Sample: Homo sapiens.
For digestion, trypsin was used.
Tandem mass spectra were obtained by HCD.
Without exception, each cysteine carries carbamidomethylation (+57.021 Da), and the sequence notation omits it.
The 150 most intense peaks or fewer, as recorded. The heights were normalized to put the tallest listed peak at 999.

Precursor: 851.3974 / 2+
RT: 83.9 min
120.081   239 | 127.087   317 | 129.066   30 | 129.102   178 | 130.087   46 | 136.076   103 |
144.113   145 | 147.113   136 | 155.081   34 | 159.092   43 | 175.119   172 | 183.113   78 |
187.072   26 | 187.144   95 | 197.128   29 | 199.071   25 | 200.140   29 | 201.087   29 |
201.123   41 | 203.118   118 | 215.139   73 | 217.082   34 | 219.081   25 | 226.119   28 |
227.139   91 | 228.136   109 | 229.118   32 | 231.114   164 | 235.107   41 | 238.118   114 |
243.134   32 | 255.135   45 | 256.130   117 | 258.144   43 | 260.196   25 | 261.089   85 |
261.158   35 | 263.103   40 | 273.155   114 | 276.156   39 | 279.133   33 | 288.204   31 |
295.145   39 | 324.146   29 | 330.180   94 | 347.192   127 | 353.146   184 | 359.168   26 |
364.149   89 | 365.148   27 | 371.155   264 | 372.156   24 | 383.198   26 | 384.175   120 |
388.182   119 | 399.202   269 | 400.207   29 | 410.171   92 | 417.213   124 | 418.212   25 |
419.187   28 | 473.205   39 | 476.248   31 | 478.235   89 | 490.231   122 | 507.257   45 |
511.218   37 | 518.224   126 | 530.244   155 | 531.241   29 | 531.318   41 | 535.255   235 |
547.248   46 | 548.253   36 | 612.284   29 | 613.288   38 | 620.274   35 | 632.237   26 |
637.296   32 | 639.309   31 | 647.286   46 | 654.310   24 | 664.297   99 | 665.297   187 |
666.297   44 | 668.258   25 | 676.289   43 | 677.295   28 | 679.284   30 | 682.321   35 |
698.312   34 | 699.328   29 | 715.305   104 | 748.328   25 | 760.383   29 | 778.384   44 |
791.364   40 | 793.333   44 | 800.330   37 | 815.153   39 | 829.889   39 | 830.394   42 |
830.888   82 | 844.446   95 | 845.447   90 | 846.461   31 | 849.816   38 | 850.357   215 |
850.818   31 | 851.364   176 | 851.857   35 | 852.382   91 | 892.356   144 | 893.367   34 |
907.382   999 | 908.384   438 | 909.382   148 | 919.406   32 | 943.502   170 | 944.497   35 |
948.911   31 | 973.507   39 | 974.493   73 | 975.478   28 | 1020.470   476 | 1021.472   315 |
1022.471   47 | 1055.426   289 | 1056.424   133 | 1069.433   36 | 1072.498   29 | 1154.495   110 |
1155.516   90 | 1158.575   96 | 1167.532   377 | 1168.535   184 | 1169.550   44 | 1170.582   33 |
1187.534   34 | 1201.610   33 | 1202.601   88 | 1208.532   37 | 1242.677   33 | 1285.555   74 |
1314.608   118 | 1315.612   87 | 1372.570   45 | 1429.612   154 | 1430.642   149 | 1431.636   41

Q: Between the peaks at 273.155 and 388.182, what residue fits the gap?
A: A gap of 115.027 fits aspartate (D), residue mass 115.027.

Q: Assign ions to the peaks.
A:
ion	m/z
immonium F	120.081
y1-H2O	129.102
y1-NH3	130.087
a1	144.113
y1	147.113
internal GE	187.072
internal TD-H2O	199.071
internal AE	201.087
internal TD	217.082
internal IGG	228.136
internal DF-CO	235.107
b2-NH3	256.130
y2-H2O	258.144
internal FI	261.158
internal DF	263.103
b2	273.155
y2	276.156
internal FF	295.145
y3	347.192
internal TDF	364.149
b3-NH3	371.155
b3-NH3 isotope	372.156
b3	388.182
internal DFF	410.171
y4	478.235
a4	507.257
internal TDFF	511.218
b4-NH3	518.224
b4	535.255
y6	664.297
b5-NH3	665.297
b5-NH3 isotope	666.297
b5	682.321
b6-NH3	778.384
y7	793.333
y9	907.382
y9 isotope	908.384
y9 2nd isotope	909.382
y10	1020.470
y10 isotope	1021.472
y10 2nd isotope	1022.471
b10	1167.532
b10 isotope	1168.535
y12	1314.608
y12 isotope	1315.612

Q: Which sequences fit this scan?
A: [Carbamyl]-KTDFFIGGEEGMAEK
How sure: 0.99
Competing matches: nothing close